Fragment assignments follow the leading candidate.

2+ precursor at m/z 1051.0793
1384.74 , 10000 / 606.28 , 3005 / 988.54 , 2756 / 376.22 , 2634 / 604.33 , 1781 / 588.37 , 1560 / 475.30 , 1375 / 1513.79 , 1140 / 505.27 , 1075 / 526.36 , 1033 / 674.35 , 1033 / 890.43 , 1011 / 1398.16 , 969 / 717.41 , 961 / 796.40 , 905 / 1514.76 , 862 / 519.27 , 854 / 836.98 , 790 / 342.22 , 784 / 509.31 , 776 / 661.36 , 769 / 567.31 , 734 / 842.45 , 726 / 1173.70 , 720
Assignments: 606.28 is y(5)+; 988.54 is y(9)+; 1384.74 is y(13)+; 1513.79 is y(14)+; 376.22 is b(3)+; 475.30 is b(4)+; 588.37 is b(5)+; 717.41 is b(6)+; 567.31 is internal PDALGL
Putative IDs:
- VLYVLEPDALGLLVSQSER, probability 0.90
Modifications: none
Chemical formula: C95H157N23O30
Calculated monoisotopic mass: 2100.1467 Da
Intensity explained: 63%
Observed mass: 2100.144 Da
Order taken from the database: V1-Y3, P7-L10, G11-V14, S15-R19

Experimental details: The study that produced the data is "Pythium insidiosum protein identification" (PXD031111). Species sampled: Pythium sp. PV So7. Cell-free culture filtrate from Sabouraud dextrose broth cultures (7 days), concentrated, separated by SDS-PAGE, gel lanes cut and in-gel trypsin digested; nano-LC C18 (45 min gradient), micrOTOF-Q II data-dependent MS/MS; Mascot search against the Pi-S genome. Sample conditions: strain: Pi-S; material: cell-free culture filtrate; medium: Sabouraud dextrose broth; time: 7 days; treatment: 37 °C (body temperature). Proteins were subjected to digestion with trypsin. Recorded on Bruker Daltonics micrOTOF series.